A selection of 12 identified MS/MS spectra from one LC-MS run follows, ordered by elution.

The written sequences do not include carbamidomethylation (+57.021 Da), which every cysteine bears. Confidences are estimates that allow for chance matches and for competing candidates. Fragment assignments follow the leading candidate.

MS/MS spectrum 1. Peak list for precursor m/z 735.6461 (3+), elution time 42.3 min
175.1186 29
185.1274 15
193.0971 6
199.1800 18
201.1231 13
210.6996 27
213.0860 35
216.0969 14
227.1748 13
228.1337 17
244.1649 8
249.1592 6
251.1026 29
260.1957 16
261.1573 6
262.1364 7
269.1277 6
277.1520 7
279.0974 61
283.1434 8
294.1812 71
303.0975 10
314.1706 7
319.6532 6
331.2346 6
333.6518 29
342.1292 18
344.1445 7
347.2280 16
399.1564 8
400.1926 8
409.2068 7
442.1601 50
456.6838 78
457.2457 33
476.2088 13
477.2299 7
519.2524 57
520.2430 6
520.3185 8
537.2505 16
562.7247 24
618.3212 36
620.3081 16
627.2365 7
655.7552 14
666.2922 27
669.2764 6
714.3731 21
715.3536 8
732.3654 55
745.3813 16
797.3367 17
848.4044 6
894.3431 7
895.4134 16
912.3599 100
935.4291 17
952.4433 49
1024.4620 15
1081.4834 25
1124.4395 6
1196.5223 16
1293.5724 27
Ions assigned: 175.1186 (y1) | 213.0860 (internal DP) | 216.0969 (a3) | 269.1277 (b5²⁺) | 333.6518 (b6²⁺) | 342.1292 (internal PDE) | 400.1926 (b4) | 456.6838 (b8²⁺) | 519.2524 (y4) | 537.2505 (b5) | 562.7247 (b10²⁺) | 618.3212 (y5) | 627.2365 (b11²⁺) | 655.7552 (b12²⁺) | 666.2922 (b6) | 732.3654 (y6) | 797.3367 (b7) | 894.3431 (b8-H2O) | 895.4134 (y7) | 912.3599 (b8) | 935.4291 (y8-NH3) | 952.4433 (y8) | 1081.4834 (y9) | 1124.4395 (b10) | 1196.5223 (y10) | 1293.5724 (y11)
Top hit: GADRHEMDPDEGYNVSEQR - 0.99
Elemental formula: C88H133N29O36S | Error: -1.1 ppm | Measured neutral mass: 2203.916 Da

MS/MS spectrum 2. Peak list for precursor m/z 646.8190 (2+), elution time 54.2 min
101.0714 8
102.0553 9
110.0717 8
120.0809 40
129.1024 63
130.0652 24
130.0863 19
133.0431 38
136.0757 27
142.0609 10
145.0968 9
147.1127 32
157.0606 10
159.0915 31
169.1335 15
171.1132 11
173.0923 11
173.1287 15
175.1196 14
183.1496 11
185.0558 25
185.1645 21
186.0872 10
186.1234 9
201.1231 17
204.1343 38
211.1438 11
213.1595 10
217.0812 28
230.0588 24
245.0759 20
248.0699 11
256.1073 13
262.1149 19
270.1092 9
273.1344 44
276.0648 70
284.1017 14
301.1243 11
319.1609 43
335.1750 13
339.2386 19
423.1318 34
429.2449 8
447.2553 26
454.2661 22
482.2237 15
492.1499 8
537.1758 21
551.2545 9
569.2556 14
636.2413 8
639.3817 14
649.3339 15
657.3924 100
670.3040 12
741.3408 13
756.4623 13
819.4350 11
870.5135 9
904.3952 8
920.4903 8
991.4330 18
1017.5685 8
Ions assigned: 120.0809 (F immonium) | 129.1024 (y1-H2O) | 130.0863 (y1-NH3) | 133.0431 (a1) | 147.1127 (y1) | 183.1496 (internal PL-CO) | 186.1234 (y2-H2O) | 204.1343 (y2) | 211.1438 (internal PL) | 248.0699 (a2) | 276.0648 (b2) | 319.1609 (y3) | 339.2386 (internal PLK) | 423.1318 (b3) | 429.2449 (y4-H2O) | 447.2553 (y4) | 454.2661 (internal PLKD) | 537.1758 (b4) | 636.2413 (b5) | 639.3817 (y6-H2O) | 657.3924 (y6) | 756.4623 (y7) | 1017.5685 (y9)
Top hit: CDFNVPLKDGK - 0.99
Elemental formula: C56H89N15O18S | Error: +0.3 ppm | Measured neutral mass: 1291.623 Da
Apparently also in the isolation window: DEETGLSGAVGMK (2+, m/z 647.30): 245.0759 (b2) | 335.1750 (y3) | 649.3339 (y7) | 819.4350 (y9) | 920.4903 (y10)

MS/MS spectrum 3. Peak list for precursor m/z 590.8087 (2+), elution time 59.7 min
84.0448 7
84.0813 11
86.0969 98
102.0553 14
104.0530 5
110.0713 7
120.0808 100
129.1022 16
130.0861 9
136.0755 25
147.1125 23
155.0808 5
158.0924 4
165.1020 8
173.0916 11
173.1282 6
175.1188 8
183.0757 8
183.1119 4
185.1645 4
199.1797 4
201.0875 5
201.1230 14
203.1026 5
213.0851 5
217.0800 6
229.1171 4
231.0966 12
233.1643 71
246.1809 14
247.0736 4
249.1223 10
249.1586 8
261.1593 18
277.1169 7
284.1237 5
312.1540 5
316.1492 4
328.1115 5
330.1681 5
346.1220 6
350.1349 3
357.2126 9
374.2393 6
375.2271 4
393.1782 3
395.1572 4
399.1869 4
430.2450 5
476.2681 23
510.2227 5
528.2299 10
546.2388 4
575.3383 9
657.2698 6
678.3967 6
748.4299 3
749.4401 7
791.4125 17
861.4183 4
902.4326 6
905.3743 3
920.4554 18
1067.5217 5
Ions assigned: 84.0448 (E-H2O immonium) | 84.0813 (K-NH3 immonium) | 86.0969 (L/I immonium) | 102.0553 (E immonium) | 120.0808 (F immonium) | 129.1022 (y1-H2O) | 130.0861 (y1-NH3) | 147.1125 (y1) | 173.1282 (internal VT-CO) | 183.1119 (internal VT-H2O) | 201.1230 (internal VT) | 203.1026 (internal TE-CO) | 213.0851 (internal TE-H2O) | 217.0800 (internal ES) | 229.1171 (internal EV) | 231.0966 (internal TE) | 233.1643 (a2) | 246.1809 (y2) | 249.1223 (internal FE-CO) | 261.1593 (b2) | 277.1169 (internal FE) | 312.1540 (internal EVT-H2O) | 316.1492 (internal SEV) | 328.1115 (internal ESE-H2O) | 330.1681 (internal EVT) | 346.1220 (internal ESE) | 357.2126 (y3-H2O) | 375.2271 (y3) | 476.2681 (y4) | 575.3383 (y5) | 791.4125 (y7) | 920.4554 (y8) | 1067.5217 (y9)
Top hit: LFESEVTEVK - 0.99
Elemental formula: C53H85N11O19 | Error: +0.4 ppm | Measured neutral mass: 1179.603 Da

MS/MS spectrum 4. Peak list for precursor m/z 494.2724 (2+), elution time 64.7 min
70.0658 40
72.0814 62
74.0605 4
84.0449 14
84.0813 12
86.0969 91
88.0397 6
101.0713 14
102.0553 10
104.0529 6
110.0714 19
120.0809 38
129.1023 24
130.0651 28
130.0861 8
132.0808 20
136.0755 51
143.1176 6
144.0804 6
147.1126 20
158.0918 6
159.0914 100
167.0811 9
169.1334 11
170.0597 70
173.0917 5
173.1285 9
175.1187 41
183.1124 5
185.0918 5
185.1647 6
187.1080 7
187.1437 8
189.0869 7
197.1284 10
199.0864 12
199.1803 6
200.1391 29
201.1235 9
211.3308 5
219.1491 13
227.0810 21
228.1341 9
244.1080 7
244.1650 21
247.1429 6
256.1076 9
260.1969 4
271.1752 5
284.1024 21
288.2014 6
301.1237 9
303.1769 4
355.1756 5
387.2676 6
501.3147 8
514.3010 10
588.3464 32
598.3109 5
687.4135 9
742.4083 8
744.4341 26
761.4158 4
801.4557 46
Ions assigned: 72.0814 (V immonium) | 86.0969 (L/I immonium) | 158.0918 (y1-NH3) | 159.0914 (W immonium) | 175.1187 (y1) | 187.1080 (internal VS) | 244.1080 (b2) | 271.1752 (y2-NH3) | 288.2014 (y2) | 301.1237 (b3) | 387.2676 (y3) | 501.3147 (y4) | 588.3464 (y5) | 687.4135 (y6) | 744.4341 (y7) | 801.4557 (y8)
Top hit: WGGVSNVLR - 0.99
Elemental formula: C44H70N14O12 | Error: +0.5 ppm | Measured neutral mass: 986.530 Da

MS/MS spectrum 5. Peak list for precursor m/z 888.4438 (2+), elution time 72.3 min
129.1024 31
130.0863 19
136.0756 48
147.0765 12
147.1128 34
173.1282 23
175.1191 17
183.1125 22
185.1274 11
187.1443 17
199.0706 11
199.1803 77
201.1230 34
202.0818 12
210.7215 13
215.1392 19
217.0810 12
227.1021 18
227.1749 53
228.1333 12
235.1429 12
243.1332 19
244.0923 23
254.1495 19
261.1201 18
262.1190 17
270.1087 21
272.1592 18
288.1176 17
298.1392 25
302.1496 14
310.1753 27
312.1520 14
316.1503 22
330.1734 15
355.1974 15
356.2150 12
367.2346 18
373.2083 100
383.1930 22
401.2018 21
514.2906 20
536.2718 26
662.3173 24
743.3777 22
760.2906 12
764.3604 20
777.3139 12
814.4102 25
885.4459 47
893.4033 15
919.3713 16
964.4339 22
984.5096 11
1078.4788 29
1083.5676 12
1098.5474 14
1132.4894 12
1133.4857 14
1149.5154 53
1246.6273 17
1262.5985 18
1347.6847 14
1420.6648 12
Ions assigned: 129.1024 (y1-H2O) | 130.0863 (y1-NH3) | 136.0756 (Y immonium) | 147.1128 (y1) | 185.1274 (internal AI) | 199.0706 (internal ES-H2O) | 199.1803 (a2) | 215.1392 (internal LE-CO) | 217.0810 (internal ES) | 227.1021 (internal PE) | 227.1749 (b2) | 243.1332 (internal LE) | 244.0923 (internal EN) | 254.1495 (internal SAI-H2O) | 270.1087 (internal ESA-H2O) | 272.1592 (internal SAI) | 288.1176 (internal ESA) | 355.1974 (y3-H2O) | 356.2150 (b3) | 373.2083 (y3) | 401.2018 (internal LESA) | 514.2906 (b5) | 536.2718 (y4) | 764.3604 (y6) | 893.4033 (y7) | 964.4339 (y8) | 1078.4788 (y9) | 1132.4894 (y10-NH3) | 1133.4857 (y10-NH3 isotope) | 1149.5154 (y10) | 1262.5985 (y11) | 1420.6648 (y13)
Top hit: LLESAIANAENNYPEK - 0.99
Elemental formula: C77H122N20O28 | Error: -0.4 ppm | Measured neutral mass: 1774.873 Da

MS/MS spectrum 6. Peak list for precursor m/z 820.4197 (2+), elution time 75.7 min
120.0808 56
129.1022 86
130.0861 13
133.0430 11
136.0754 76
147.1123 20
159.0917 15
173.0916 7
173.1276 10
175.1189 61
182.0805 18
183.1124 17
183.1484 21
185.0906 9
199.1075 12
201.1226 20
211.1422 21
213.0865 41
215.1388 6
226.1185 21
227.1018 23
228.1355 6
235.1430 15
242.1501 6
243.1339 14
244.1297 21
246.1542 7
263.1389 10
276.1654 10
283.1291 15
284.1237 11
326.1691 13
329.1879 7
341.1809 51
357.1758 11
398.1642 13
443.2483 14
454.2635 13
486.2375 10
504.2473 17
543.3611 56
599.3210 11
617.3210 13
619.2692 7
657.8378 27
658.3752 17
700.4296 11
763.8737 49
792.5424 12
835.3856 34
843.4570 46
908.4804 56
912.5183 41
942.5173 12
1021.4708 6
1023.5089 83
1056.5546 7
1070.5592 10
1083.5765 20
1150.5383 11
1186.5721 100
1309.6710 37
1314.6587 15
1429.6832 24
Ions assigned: 136.0754 (Y immonium) | 175.1189 (y1) | 183.1484 (a2) | 185.0906 (internal PD-CO) | 211.1422 (b2) | 213.0865 (internal PD) | 244.1297 (internal DK) | 246.1542 (y2) | 326.1691 (b3) | 341.1809 (internal PDK) | 454.2635 (b4) | 543.3611 (y5) | 599.3210 (b5-H2O) | 617.3210 (b5) | 619.2692 (internal PDKYD) | 657.8378 (y11²⁺) | 658.3752 (y6) | 763.8737 (y13²⁺) | 908.4804 (y8) | 1023.5089 (y9) | 1186.5721 (y10) | 1314.6587 (y11) | 1429.6832 (y12)
Top hit: LPDKYDSYDALIAR - 0.99
Elemental formula: C74H114N18O24 | Error: -0.3 ppm | Measured neutral mass: 1638.825 Da

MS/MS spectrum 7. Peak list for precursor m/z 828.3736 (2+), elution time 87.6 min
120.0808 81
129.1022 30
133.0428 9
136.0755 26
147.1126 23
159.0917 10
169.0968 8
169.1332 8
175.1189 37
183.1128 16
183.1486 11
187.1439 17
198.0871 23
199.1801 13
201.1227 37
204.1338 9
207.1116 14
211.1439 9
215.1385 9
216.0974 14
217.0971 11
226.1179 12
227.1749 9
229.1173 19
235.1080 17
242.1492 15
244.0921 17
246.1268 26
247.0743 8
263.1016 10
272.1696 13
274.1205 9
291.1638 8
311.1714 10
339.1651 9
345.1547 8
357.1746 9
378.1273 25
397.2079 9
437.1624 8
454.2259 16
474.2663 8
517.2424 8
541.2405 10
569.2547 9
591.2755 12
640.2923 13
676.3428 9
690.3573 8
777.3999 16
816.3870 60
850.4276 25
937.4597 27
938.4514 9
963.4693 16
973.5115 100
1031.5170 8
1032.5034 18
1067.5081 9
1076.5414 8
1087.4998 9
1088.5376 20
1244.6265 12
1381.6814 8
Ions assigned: 120.0808 (F immonium) | 175.1189 (y1) | 207.1116 (a2) | 217.0971 (b2-H2O) | 235.1080 (b2) | 274.1205 (internal AMA) | 437.1624 (b4) | 474.2663 (y4) | 676.3428 (y6) | 973.5115 (y9) | 1088.5376 (y10)
Top hit: FSSDMDPVTAMAIDR - 0.99
Elemental formula: C69H110N18O25S2 | Error: -0.3 ppm | Measured neutral mass: 1654.733 Da

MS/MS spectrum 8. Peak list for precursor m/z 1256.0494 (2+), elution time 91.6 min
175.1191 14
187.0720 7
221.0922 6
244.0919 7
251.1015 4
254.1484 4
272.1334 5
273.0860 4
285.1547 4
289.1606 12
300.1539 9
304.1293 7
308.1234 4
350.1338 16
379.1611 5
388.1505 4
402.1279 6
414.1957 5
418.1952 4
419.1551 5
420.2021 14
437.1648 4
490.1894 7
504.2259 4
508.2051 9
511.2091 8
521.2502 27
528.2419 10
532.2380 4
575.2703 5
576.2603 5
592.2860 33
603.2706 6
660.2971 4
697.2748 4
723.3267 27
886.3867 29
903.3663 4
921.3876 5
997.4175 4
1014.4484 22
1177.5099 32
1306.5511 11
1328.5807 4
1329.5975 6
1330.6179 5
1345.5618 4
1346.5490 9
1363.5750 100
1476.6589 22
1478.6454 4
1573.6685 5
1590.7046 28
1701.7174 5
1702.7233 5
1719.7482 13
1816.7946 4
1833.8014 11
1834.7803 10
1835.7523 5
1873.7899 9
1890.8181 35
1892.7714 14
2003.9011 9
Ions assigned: 175.1191 (y1) | 187.0720 (internal GE) | 221.0922 (internal YG) | 244.0919 (internal NE) | 251.1015 (internal SY) | 272.1334 (y2-NH3) | 285.1547 (internal LGN) | 289.1606 (y2) | 300.1539 (internal GEL) | 304.1293 (b3-H2O) | 308.1234 (internal SYG) | 350.1338 (internal YGE) | 379.1611 (b4) | 414.1957 (internal ELGN) | 420.2021 (y3) | 437.1648 (internal SYGE) | 490.1894 (b5-H2O) | 504.2259 (y4-NH3) | 508.2051 (b5) | 521.2502 (y4) | 592.2860 (y5) | 603.2706 (b6-H2O) | 660.2971 (b7-H2O) | 723.3267 (y6) | 886.3867 (y7) | 921.3876 (b9) | 997.4175 (y8-NH3) | 1014.4484 (y8) | 1177.5099 (y9) | 1306.5511 (y10) | 1345.5618 (y11-H2O) | 1346.5490 (y11-NH3) | 1363.5750 (y11) | 1476.6589 (y12) | 1573.6685 (y13-NH3) | 1590.7046 (y13) | 1701.7174 (y14-H2O) | 1702.7233 (y14-NH3) | 1719.7482 (y14) | 1833.8014 (y15) | 1873.7899 (y16-NH3) | 1890.8181 (y16) | 2003.9011 (y17)
Top hit: ASYGELGNENIGEYQYMATMNR - 0.99
Elemental formula: C106H159N29O38S2 | Error: +0.0 ppm | Measured neutral mass: 2510.084 Da

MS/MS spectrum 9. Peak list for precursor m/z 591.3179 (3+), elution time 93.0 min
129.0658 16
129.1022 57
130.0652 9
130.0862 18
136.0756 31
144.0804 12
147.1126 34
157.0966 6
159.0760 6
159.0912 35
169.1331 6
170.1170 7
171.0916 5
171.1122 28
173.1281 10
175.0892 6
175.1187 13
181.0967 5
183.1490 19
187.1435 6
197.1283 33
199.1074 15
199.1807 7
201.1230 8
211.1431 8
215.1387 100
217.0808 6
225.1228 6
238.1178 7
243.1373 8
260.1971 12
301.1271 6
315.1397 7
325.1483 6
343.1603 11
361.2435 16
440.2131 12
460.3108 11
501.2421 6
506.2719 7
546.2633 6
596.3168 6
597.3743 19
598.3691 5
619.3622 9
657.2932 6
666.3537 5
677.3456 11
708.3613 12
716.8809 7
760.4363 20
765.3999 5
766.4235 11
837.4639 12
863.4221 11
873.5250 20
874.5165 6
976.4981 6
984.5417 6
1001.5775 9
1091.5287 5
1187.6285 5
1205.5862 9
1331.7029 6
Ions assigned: 129.1022 (y1-H2O) | 130.0862 (y1-NH3) | 136.0756 (Y immonium) | 147.1126 (y1) | 159.0760 (internal TG) | 159.0912 (W immonium) | 171.1122 (internal PT-CO) | 173.1281 (internal VT-CO) | 181.0967 (internal PT-H2O) | 183.1490 (internal IP-CO) | 199.1074 (internal PT) | 201.1230 (internal VT) | 211.1431 (internal IP) | 215.1387 (a2) | 225.1228 (b2-H2O) | 243.1373 (b2) | 260.1971 (y2) | 301.1271 (internal YH) | 343.1603 (internal PTGS) | 361.2435 (y3) | 460.3108 (y4) | 501.2421 (internal YHVT) | 597.3743 (y5) | 666.3537 (y11²⁺) | 708.3613 (y12-NH3²⁺) | 716.8809 (y12²⁺) | 760.4363 (y6) | 765.3999 (y13²⁺) | 873.5250 (y7) | 984.5417 (y8-NH3) | 1001.5775 (y8) | 1331.7029 (y11)
Top hit: EIPTGSWQLYHVTLK - 0.99
Elemental formula: C83H126N20O23 | Error: +0.8 ppm | Measured neutral mass: 1770.932 Da

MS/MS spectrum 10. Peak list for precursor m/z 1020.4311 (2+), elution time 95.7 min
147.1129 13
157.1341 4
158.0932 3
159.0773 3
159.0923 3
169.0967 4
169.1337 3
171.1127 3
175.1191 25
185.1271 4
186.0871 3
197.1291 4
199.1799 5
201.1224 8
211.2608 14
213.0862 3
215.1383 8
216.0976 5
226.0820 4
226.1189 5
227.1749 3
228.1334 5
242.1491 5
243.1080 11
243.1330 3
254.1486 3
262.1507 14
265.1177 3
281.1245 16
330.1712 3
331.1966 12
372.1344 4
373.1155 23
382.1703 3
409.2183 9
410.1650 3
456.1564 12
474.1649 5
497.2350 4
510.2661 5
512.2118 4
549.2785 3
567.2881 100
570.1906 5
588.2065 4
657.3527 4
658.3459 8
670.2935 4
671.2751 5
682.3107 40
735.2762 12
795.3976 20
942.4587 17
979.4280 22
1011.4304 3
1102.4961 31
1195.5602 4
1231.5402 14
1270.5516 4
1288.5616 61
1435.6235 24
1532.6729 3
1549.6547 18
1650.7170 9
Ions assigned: 158.0932 (a2) | 159.0773 (internal GT) | 175.1191 (y1) | 186.0871 (b2) | 216.0976 (internal TN) | 226.0820 (b3-NH3) | 243.1080 (b3) | 262.1507 (y2) | 372.1344 (b4-H2O) | 373.1155 (b4-NH3) | 409.2183 (y3) | 474.1649 (b5-NH3) | 510.2661 (y4) | 549.2785 (y5-H2O) | 567.2881 (y5) | 588.2065 (b6-NH3) | 682.3107 (y6) | 735.2762 (b7-NH3) | 795.3976 (y7) | 942.4587 (y8) | 1011.4304 (precursor-H2O²⁺) | 1102.4961 (y9) | 1231.5402 (y10) | 1270.5516 (y11-H2O) | 1288.5616 (y11) | 1435.6235 (y12) | 1650.7170 (y14)
Top hit: QGGM[Oxidation]TNFGECFIDGTFSR - 0.99
Elemental formula: C86H126N24O30S2 | Error: -1.8 ppm | Measured neutral mass: 2038.848 Da

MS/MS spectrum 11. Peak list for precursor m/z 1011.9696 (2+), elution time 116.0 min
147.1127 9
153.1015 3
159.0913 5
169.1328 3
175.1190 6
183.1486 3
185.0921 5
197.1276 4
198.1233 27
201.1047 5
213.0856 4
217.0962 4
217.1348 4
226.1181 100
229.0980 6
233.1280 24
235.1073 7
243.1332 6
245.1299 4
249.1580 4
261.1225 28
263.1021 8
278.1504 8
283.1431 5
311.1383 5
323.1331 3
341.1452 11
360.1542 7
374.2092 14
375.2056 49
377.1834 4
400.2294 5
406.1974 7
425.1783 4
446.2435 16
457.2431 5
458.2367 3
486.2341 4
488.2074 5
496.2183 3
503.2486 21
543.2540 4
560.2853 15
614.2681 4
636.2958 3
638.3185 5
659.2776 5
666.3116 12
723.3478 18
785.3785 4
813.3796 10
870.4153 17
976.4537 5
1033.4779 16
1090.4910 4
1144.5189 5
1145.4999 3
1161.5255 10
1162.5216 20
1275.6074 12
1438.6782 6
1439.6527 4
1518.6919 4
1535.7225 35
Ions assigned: 147.1127 (y1) | 185.0921 (internal DP-CO) | 198.1233 (internal PQ-CO) | 201.1047 (internal PM-CO) | 213.0856 (internal DP) | 226.1181 (internal PQ) | 229.0980 (internal PM) | 233.1280 (internal PY-CO) | 235.1073 (a2) | 243.1332 (internal LE) | 261.1225 (internal PY) | 263.1021 (b2) | 278.1504 (y2) | 283.1431 (internal YF-CO) | 311.1383 (internal YF) | 341.1452 (internal DPQ) | 360.1542 (b3) | 374.2092 (internal PYL) | 375.2056 (y3) | 406.1974 (internal YLE) | 425.1783 (internal FYN) | 446.2435 (y4) | 486.2341 (internal PQPY) | 496.2183 (internal FYNA) | 503.2486 (internal PYLE) | 543.2540 (y5-NH3) | 560.2853 (y5) | 666.3116 (internal PYLEY) | 723.3478 (y6) | 813.3796 (internal PYLEYF) | 870.4153 (y7) | 1033.4779 (y8) | 1144.5189 (y9-H2O) | 1145.4999 (y9-NH3) | 1162.5216 (y9) | 1275.6074 (y10) | 1438.6782 (y11) | 1518.6919 (y12-NH3) | 1535.7225 (y12)
Top hit: FDPQPYLEYFYNAPMK - 0.99
Elemental formula: C98H131N19O26S | Error: +0.6 ppm | Measured neutral mass: 2021.925 Da

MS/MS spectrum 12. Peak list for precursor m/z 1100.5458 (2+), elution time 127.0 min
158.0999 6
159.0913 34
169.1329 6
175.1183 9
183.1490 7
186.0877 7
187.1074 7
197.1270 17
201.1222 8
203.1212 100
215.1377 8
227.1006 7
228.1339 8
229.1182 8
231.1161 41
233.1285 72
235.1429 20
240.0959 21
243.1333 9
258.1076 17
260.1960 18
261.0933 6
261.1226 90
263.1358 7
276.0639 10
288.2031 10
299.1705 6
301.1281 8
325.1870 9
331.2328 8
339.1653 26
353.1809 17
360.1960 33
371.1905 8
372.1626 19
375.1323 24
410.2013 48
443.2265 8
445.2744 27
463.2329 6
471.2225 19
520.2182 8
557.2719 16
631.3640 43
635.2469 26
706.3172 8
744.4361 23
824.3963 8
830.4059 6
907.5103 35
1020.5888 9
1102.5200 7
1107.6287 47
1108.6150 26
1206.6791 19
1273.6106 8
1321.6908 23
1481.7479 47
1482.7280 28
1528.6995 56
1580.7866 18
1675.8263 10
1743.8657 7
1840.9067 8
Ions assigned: 159.0913 (W immonium) | 203.1212 (a2) | 231.1161 (b2) | 260.1960 (y2) | 299.1705 (internal NAL) | 331.2328 (y3) | 372.1626 (internal WNA) | 375.1323 (internal VCD) | 445.2744 (y4) | 463.2329 (internal YLW) | 520.2182 (internal PYVC) | 631.3640 (y5) | 635.2469 (internal PYVCD) | 744.4361 (y6) | 907.5103 (y7) | 1020.5888 (y8) | 1107.6287 (y9) | 1206.6791 (y10) | 1321.6908 (y11) | 1481.7479 (y12) | 1580.7866 (y13) | 1743.8657 (y14) | 1840.9067 (y15)
Top hit: MVEPYVCDVSLYLWNALK - 0.99
Elemental formula: C102H154N22O28S2 | Error: +1.2 ppm | Measured neutral mass: 2199.077 Da

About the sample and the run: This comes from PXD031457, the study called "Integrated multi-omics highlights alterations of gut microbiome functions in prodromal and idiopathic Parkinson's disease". Cleaved with trypsin. Acquisition was done on Q Exactive HF.